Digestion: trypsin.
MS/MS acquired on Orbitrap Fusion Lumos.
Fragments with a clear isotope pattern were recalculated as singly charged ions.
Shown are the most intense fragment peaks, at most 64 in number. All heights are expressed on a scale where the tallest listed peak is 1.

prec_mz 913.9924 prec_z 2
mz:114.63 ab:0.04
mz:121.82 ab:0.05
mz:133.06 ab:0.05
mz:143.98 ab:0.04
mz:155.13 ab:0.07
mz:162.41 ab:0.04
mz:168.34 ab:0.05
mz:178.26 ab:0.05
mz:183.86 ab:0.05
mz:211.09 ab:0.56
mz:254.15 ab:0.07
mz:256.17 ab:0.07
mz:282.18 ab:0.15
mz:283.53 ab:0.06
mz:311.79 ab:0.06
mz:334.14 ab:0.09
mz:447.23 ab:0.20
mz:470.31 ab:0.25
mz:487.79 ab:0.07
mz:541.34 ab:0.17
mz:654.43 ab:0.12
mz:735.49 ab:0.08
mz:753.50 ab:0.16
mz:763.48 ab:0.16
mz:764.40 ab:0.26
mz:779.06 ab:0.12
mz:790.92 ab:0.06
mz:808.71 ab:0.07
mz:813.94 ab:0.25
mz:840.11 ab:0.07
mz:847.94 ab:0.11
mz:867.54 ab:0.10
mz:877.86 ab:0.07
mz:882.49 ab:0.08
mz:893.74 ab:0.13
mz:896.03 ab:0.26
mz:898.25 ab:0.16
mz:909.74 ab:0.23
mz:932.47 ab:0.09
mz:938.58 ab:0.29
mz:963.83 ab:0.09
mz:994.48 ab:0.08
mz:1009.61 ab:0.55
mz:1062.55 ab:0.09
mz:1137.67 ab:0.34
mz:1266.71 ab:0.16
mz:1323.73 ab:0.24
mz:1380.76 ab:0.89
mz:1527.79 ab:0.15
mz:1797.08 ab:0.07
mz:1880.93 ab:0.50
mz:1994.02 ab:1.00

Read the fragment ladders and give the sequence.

At charge 2+, a precursor m/z of 913.9924 gives a neutral mass of 1825.970 Da.

y ladder (C-terminus first), start = water + proton (19.018):
y1 155.13: +136.11 = K(+8.01)
y2 256.17: +101.04 = T
y4 470.31: +214.14 = a gap that could be L/I + T
y5 541.34: +71.03 = A
y6 654.43: +113.09 = L/I
y7 753.50: +99.07 = V
y8 867.54: +114.04 = N
y9 938.58: +71.04 = A
y10 1009.61: +71.03 = A
y11 1137.67: +128.06 = Q
y12 1266.71: +129.04 = E
y13 1323.73: +57.02 = G
y14 1380.76: +57.03 = G
y15 1527.79: +147.03 = M(+15.99)
From the end of the y ladder to the whole peptide (MH+): 299.19 = an unresolved gap

Sequence with mass gaps: {299.19}M[Oxidation]GGEQAANVLA{214.14}TK[Label:13C(6)15N(2)]. Each L may be isoleucine.

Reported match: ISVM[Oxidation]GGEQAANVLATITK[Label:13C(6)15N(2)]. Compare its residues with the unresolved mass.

ISV accounts for the 299.19 gap (calc. 299.185).
TI accounts for the 214.14 gap (calc. 214.132).
Whole peptide: calculated 1825.970 Da, measured 1825.970.

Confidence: 0.99
Ion assignments: 155.13 [y1], 256.17 [y2], 470.31 [y4], 541.34 [y5], 654.43 [y6], 753.50 [y7], 867.54 [y8], 938.58 [y9], 1009.61 [y10], 1137.67 [y11], 1266.71 [y12], 1323.73 [y13], 1380.76 [y14], 1527.79 [y15], 764.40 [y15++], 813.94 [y16++], 447.23 [b4], 735.49 [y7-H2O], 282.18 [b3-H2O], 334.14 [internal SVM[Oxidation]]